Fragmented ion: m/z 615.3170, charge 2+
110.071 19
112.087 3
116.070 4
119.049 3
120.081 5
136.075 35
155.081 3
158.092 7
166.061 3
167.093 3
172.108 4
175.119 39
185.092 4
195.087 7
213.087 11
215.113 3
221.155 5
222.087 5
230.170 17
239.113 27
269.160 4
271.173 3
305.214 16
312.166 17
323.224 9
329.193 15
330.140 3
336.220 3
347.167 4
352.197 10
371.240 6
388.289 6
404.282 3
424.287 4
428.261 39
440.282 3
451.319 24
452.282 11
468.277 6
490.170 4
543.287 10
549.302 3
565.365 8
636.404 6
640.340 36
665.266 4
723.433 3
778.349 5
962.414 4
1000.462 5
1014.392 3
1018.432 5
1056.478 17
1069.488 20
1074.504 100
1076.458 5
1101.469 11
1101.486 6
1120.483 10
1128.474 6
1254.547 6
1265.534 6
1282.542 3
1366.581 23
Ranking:
1) [TMTpro]-FLASC[Carbamidomethyl]GDR, good, 90%
Calculated mass: 1228.6195 Da; Error: -0.0 ppm; Organism: Mus musculus; Precursor neutral mass: 1228.619 Da
Annotation: 112.087 imm R-NH3; 120.081 imm F; 158.092 y1-NH3; 175.119 y1; 305.214 whole tag; 330.140 y3-NH3; 347.167 y3; 424.287 a1; 452.282 b1; 490.170 y4-NH3; 565.365 b2; 636.404 b3; 665.266 y6; 723.433 b4; 778.349 y7

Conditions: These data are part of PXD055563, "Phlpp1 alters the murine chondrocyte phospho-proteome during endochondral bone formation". The biological material was derived from Mus musculus. Conditions of this sample: material: chondrocytes; extract: total protein (unenriched); fraction: 10. Protease: trypsin. Mass spectrometer: Orbitrap Fusion Lumos.